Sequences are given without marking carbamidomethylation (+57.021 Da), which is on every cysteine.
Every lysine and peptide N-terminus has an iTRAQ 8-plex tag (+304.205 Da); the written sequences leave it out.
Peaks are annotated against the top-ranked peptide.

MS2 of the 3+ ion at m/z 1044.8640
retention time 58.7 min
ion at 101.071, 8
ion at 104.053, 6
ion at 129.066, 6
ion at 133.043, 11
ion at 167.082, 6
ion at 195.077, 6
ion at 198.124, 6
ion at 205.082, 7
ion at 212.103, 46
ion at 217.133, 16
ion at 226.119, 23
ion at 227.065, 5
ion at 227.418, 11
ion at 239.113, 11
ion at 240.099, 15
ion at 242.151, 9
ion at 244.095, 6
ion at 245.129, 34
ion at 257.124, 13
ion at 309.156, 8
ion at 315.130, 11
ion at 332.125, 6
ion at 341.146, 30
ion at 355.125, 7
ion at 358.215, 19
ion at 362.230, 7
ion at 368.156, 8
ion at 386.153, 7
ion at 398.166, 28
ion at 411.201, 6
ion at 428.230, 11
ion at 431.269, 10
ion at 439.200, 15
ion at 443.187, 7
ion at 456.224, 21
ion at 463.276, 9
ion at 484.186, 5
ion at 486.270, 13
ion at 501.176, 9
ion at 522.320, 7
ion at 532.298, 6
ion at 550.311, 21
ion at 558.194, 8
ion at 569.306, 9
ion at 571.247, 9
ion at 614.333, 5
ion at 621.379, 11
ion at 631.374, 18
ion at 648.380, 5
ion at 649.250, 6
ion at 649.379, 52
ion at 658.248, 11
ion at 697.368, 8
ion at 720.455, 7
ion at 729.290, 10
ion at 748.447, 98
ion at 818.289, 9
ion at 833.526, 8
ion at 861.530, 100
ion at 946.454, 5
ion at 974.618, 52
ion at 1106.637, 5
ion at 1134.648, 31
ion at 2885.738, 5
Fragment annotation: 205.082 y2 +DA; 946.454 y8; 362.230 b1 +G; 463.276 b2 +T; 550.311 b3 +S; 649.379 b4 +V; 748.447 b5 +V; 861.530 b6 +L; 974.618 b7 +I; 1134.648 b8 +C; 315.130 y3-H2O; 443.187 y4-H2O; 571.247 y5-H2O; 532.298 b3-H2O; 631.374 b4-H2O; 522.320 a3; 621.379 a4; 720.455 a5; 198.124 PQ-CO internal; 212.103 PN internal; 217.133 PF-CO internal; 226.119 PQ internal; 245.129 PF internal; 257.124 QQ internal; 309.156 PNP internal; 332.125 MEA internal; 341.146 PQD internal; 398.166 PQDG internal; 456.224 PNPF internal; 486.270 VLIC internal; 501.176 CPQD internal; 569.306 PNPFI internal; 658.248 PQDGME internal; 697.368 PNPFIQ internal; 101.071 imm(Q); 104.053 imm(M); 133.043 imm(C(cam))
Best candidate: GTSVVLICPQDGMEAIPNPFIQQQDA
Assignment confidence: 90%
Molecular formula: C129[13C]7H218N35[15N]O44S2
Calculated monoisotopic mass: 3131.5574 Da
Error: +4.1 ppm
Explained intensity: 77%
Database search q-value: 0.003
Protein match: LSM7 homolog, U6 small nuclear RNA and mRNA degradation associated (LSM7, A0A8C2Y437)
Species: Capra hircus
Neutral mass: 3131.570 Da
Order not fixed by the main ion series: P9-N18, P19-Q24, D25-A26

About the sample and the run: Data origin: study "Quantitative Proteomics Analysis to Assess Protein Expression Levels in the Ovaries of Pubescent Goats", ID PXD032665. Organism: Capra hircus. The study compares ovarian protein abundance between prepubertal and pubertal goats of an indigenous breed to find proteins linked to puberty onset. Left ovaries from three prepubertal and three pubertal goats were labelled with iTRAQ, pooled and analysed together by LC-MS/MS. Cleavage enzyme: trypsin. Analysis was carried out on Q Exactive HF.